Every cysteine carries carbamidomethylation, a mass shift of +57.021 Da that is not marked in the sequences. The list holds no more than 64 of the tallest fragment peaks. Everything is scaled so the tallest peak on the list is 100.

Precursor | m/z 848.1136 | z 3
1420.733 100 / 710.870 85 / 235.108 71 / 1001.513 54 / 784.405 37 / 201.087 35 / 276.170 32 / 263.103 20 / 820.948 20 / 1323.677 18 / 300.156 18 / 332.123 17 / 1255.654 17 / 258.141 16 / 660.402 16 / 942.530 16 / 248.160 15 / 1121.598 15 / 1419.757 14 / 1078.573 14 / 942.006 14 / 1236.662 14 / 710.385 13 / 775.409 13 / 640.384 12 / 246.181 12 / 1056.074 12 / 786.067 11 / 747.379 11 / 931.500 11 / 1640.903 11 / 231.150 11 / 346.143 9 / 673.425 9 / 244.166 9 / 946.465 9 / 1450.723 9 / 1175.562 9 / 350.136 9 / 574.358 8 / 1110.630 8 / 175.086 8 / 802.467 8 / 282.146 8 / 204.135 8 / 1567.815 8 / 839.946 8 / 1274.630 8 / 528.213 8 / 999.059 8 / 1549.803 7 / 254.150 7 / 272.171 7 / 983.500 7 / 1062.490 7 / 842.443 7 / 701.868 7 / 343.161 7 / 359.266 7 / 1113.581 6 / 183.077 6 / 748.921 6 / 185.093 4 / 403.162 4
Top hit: EAVMDINKPGPLFKPEN(+0.98)GLLETK as its M+1 isotope - 90%
Modifications: deamidation on N17 | Theoretical neutral mass: 2540.3196 Da | Backbone bonds with an ion: 9 of 22 | Protein match: Vitamin K-dependent protein S (PROS1, P07225) | Taxon: Homo sapiens | Observed mass: 2541.319 Da (M+1 peak)
Ions assigned: 183.077 [b2-H2O], 201.087 [b2], 248.160 [y2], 282.146 [b3-H2O], 300.156 [b3], 343.161 [int. DIN], 346.143 [int. VMD], 528.213 [b5-H2O], 640.384 [int. PGPLFK], 660.402 [y6], 775.409 [y7], 820.948 [y15++], 942.006 [y17++], 983.500 [y9-H2O], 1001.513 [y9], 1056.074 [y19++], 1121.598 [y20++], 1640.903 [y15]

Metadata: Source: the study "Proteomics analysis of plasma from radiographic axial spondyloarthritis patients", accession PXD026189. In terms of species, the sample is from Homo sapiens. Sample conditions: material: depleted plasma; time: baseline; treatment: none (pre-treatment); clinical group: axial spondyloarthritis, responder. Peptides were generated by digestion with trypsin. Source instrument: Q Exactive HF.